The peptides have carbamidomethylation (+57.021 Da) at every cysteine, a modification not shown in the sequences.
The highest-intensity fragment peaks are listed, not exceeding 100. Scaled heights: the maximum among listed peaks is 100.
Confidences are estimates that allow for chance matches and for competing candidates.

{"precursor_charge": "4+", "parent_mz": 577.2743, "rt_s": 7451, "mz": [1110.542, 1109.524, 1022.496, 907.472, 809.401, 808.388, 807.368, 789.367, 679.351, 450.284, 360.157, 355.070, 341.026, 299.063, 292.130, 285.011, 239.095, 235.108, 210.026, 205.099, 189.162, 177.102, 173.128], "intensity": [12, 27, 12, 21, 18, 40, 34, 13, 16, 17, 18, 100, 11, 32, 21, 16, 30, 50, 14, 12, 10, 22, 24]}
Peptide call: DFKPFDGVSGFSDVENDRFK (confidence 0.90)
Calculated monoisotopic mass: 2305.0651 Da; Mass error: +1.3 ppm; Share of listed intensity explained: 53%; Bond coverage: 7 of 19; Protein: Small ribosomal subunit protein mS29 (LtaPh_1200400, A0A640KGW8); Residues: 362-381; Organism: Leishmania tarentolae; Precursor neutral mass: 2305.068 Da; Stretches of unproven order: D1-G7, V8-F11, N16-D17, R18-K20
Interpreted peaks: 177.102: int(GF-CO); 205.099: int(GF); 235.108: a(2); 292.130: int(SGF); 360.157: int(PFD); 450.284: y(3); 679.351: y(5); 789.367: b(7)-H2O; 807.368: b(7); 808.388: y(6); 907.472: y(7); 1022.496: y(8); 1109.524: y(9)

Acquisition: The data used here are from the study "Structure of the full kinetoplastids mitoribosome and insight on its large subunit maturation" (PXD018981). Organisms in this study: Leishmania tarentolae and Trypanosoma cruzi cruzi. Cleaved with trypsin. Analysis was carried out on Q Exactive.